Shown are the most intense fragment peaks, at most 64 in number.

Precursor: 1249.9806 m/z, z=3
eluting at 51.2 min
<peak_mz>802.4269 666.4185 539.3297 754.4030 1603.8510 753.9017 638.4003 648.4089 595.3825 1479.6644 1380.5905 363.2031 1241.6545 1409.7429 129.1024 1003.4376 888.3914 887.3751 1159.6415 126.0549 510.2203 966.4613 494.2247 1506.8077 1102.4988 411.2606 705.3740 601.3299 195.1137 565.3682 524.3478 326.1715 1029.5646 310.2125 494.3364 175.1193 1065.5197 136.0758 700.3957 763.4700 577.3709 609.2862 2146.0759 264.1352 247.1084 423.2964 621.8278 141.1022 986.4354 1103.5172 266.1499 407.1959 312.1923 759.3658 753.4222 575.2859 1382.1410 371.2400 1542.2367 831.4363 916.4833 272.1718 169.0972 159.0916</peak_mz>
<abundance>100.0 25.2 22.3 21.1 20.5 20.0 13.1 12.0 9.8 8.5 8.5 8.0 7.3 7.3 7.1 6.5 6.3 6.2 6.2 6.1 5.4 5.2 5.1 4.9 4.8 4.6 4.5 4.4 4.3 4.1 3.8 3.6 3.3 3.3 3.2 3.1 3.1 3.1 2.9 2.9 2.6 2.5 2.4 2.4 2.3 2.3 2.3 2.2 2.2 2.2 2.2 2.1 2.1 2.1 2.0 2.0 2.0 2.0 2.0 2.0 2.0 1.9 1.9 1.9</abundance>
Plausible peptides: {"TPLVLAAPPPDSPPAEDVYDVPPPAPDLYDVPPGLR": 0.90}
Cleavages seen: 17 of 35; Taxon: Homo sapiens; Precursor neutral mass: 3746.920 Da
Peak assignments:
imm Y 136.0758
internal AP-CO 141.1022
internal AP 169.0972
y1 175.1193
internal PP 195.1137
internal APP 266.1499
internal PLV 310.2125
b3 312.1923
internal PDL 326.1715
internal APPP 363.2031
internal PPPD 407.1959
b4 411.2606
internal PLVL 423.2964
internal PPPDS 494.2247
internal PLVLA 494.3364
internal PPAED 510.2203
b5 524.3478
y5 539.3297
internal PLVLAA 565.3682
internal PPPAPD 575.2859
b6-H2O 577.3709
b6 595.3825
internal PPAEDV 609.2862
y6 638.4003
b7-H2O 648.4089
b7 666.4185
y13²⁺ 705.3740
y7 753.4222
y14²⁺ 753.9017
y14²⁺ iso1 754.4030
b8 763.4700
y15²⁺ 802.4269
y8 916.4833
y9 1029.5646
b12 1159.6415
y11 1241.6545
y13 1409.7429
y14 1506.8077
y15 1603.8510

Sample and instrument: organism=Homo sapiens. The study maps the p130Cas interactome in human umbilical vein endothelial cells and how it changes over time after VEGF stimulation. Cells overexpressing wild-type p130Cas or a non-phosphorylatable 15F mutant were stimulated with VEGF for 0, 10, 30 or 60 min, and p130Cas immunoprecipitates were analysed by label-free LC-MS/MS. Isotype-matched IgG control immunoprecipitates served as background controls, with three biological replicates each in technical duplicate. Proteolytic enzyme: trypsin. Tandem mass spectra were obtained by HCD.